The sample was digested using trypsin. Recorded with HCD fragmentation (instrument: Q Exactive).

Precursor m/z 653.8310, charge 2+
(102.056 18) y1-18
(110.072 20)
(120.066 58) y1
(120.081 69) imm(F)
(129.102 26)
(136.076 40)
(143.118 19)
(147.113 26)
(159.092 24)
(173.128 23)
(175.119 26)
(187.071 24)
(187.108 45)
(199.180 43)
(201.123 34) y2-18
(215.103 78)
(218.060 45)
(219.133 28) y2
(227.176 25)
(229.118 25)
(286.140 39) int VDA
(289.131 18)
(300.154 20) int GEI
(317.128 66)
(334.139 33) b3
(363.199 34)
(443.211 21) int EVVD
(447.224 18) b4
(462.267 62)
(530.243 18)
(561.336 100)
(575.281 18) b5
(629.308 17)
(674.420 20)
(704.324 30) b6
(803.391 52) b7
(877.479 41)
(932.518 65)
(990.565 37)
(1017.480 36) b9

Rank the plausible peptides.
* FGEIQEVVDAVT | 99%

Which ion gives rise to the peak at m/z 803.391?
For m/z 803.391, the assignment is b7: the first 7 residues (FGEIQEV), charge 1+.

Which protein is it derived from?
Ketoreductase domain-containing protein (PSYICH_LOCUS8297, A0A9P0CQE6), residues 347 to 358.